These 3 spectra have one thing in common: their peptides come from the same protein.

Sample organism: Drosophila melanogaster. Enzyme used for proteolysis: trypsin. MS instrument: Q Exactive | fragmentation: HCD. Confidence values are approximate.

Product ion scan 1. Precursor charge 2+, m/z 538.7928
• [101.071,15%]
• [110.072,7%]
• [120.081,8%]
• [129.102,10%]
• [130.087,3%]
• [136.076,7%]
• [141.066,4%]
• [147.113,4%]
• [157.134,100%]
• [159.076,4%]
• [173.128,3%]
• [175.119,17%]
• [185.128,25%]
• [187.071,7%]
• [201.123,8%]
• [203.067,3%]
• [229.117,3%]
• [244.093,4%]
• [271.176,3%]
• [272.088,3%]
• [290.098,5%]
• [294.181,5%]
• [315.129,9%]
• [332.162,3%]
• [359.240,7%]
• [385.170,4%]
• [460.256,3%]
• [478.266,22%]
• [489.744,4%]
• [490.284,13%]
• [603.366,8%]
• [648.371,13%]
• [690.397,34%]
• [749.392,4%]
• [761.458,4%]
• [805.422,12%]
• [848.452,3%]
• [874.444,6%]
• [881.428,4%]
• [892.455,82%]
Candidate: AISDSLMAIR - 99%
Annotated peaks: a2 = 157.134; int. IS-28 = 173.128; y1 = 175.119; b2 = 185.128; int. IS = 201.123; int. SD = 203.067; y2-17 = 271.176; int. SDS-18 = 272.088; int. SDS = 290.098; int. SLM = 332.162; y3 = 359.240; y4 = 490.284; y5 = 603.366; y6 = 690.397; y7 = 805.422; y8-18 = 874.444; y8 = 892.455

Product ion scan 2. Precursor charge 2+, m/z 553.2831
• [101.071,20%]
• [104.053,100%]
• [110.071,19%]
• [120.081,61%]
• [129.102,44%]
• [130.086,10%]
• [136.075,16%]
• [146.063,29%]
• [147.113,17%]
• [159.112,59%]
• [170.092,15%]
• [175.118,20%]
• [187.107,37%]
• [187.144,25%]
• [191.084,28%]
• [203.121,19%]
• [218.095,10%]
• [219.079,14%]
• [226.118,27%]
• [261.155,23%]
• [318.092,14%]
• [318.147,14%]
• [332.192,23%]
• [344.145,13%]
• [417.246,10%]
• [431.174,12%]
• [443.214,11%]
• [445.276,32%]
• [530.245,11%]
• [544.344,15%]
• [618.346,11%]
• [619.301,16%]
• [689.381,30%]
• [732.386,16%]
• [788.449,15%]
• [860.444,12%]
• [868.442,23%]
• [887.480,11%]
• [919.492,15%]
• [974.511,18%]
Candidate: MSDDLVLANK - 99%
Annotated peaks: M immonium = 104.053; y1-18 = 129.102; y1-17 = 130.086; y1 = 147.113; a2 = 191.084; b2 = 219.079; y2 = 261.155; int. SDD = 318.092; y3 = 332.192; int. DDL = 344.145; int. SDDL = 431.174; int. DDLV = 443.214; y4 = 445.276; y5 = 544.344; y8 = 887.480; y9 = 974.511

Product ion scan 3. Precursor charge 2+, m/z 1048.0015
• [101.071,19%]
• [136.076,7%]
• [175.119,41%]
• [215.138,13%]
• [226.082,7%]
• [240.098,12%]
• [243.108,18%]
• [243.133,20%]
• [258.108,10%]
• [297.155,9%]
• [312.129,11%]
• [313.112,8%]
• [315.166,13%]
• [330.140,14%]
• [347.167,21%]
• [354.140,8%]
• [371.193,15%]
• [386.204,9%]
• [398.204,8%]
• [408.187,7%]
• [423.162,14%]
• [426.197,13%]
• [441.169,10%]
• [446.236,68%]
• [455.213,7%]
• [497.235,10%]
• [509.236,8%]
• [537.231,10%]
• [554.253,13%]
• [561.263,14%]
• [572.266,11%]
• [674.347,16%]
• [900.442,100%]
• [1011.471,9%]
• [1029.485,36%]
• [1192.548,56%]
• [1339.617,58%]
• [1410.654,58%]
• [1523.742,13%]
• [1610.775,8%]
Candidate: IEQNSLAFYEPELDVGDR - 99%
Annotated peaks: Q immonium = 101.071; Y immonium = 136.076; y1 = 175.119; a2 = 215.138; int. EQ-18 = 240.098; int. QN = 243.108; b2 = 243.133; int. EQ = 258.108; int. NSL-18 = 297.155; int. NSL = 315.166; y3-17 = 330.140; y3 = 347.167; b3 = 371.193; int. NSLA = 386.204; y4 = 446.236; int. PELD = 455.213; int. FYEP = 537.231; b5-18 = 554.253; y5 = 561.263; b5 = 572.266; y6 = 674.347; y8 = 900.442; y9-18 = 1011.471; y9 = 1029.485; y10 = 1192.548; y11 = 1339.617; y12 = 1410.654; y13 = 1523.742; y14 = 1610.775

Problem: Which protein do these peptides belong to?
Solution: Discs large 5, isoform A (Dlg5, Q9VKG8).